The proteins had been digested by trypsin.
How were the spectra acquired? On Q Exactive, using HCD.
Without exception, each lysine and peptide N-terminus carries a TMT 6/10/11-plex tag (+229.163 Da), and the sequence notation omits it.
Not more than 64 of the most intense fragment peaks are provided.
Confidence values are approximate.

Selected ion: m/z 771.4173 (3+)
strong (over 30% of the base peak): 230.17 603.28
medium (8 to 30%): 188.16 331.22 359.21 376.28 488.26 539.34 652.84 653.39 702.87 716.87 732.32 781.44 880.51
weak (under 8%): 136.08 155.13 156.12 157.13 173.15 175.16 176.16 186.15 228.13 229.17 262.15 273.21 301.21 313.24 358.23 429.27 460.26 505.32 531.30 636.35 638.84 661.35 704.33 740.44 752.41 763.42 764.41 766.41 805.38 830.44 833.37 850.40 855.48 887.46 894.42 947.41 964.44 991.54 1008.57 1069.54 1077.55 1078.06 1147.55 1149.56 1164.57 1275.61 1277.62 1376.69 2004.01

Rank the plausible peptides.
EEDETNKQVQNYK (99%)

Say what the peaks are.
136.08,imm Y
228.13,internal QV
230.17,intact tag
331.22,a1
359.21,b1
376.28,y1
460.26,a2
488.26,b2
539.34,y2
603.28,b3
636.35,y3-NH3
652.84,b7++
653.39,y3
704.33,a4
716.87,b8++
732.32,b4
740.44,y8++
763.42,y4-H2O
764.41,y4-NH3
766.41,b9++
781.44,y4
805.38,a5
833.37,b5
855.48,y10++
880.51,y5
887.46,b11++
947.41,b6
991.54,y6-NH3
1008.57,y6

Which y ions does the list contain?
y1, y2, y3, y4, y5, y6, y8 and y10.

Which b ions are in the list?
b1, b2, b3, b4, b5, b6, b7, b8, b9 and b11.

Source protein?
Cupin type-1 domain-containing protein (KIW84_056028, A0A9D4X1R0, Pisum sativum), residues 344 to 356.